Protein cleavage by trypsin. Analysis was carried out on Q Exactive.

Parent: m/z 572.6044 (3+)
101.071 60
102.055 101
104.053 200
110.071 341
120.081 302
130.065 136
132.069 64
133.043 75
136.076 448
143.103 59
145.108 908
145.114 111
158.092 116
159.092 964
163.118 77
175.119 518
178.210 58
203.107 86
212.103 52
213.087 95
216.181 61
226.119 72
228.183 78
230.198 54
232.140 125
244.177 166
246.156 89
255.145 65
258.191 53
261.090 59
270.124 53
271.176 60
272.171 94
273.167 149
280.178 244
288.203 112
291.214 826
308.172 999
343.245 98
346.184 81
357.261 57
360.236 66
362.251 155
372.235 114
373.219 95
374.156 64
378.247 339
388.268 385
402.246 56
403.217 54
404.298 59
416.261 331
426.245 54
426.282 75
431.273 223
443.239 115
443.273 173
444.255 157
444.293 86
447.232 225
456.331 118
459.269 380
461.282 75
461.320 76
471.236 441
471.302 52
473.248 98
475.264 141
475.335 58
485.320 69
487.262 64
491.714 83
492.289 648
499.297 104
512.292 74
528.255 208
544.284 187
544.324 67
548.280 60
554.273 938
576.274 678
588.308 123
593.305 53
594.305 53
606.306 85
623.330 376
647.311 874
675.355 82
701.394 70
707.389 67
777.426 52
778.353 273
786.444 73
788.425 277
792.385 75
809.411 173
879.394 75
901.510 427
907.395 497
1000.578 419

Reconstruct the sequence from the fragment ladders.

The neutral mass of the precursor (m/z 572.6044, 3+) is 1714.791 Da.

The y ladder begins at 19.018 (water plus a proton) and is read from the C-terminus:
y1 291.214: +272.196 = K(+144.10)
y2 378.247: +87.033 = S
y3 492.289: +114.042 = N
y4 623.330: +131.041 = M
y5 809.411: +186.081 = W
Whole peptide (MH+) minus the last y ion: 906.39 = a gap of unknown composition

b ladder, read from the N-terminal end, beginning with a proton (1.007):
b1 232.140: +231.133 = S with the terminal +144.10
b3 447.232: +215.092 = a gap that may be N + T, or Q + S (this step gives no order)
b4 576.274: +129.042 = E
b5 647.311: +71.037 = A
b6 778.353: +131.042 = M
b7 907.395: +129.042 = E

From these steps alone: (+144.10)-S[215.092 Da]EAMEWMNSK(+144.10).

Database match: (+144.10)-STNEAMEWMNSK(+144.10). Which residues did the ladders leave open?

Gap 215.092 -> TN (215.091)
Its calculated mass is 1714.790 Da, and the precursor gives 1714.791.

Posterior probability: 99%
Annotated peaks:
  102.055 immonium E
  104.053 immonium M
  145.108 intact tag
  159.092 immonium W
  232.140 b(1)
  291.214 y(1)
  360.236 y(2)-H2O
  378.247 y(2)
  447.232 b(3)
  475.264 y(3)-NH3
  492.289 y(3)
  548.280 a(4)
  576.274 b(4)
  606.306 y(4)-NH3
  623.330 y(4)
  647.311 b(5)
  778.353 b(6)
  792.385 y(5)-NH3
  809.411 y(5)
  879.394 a(7)
  907.395 b(7)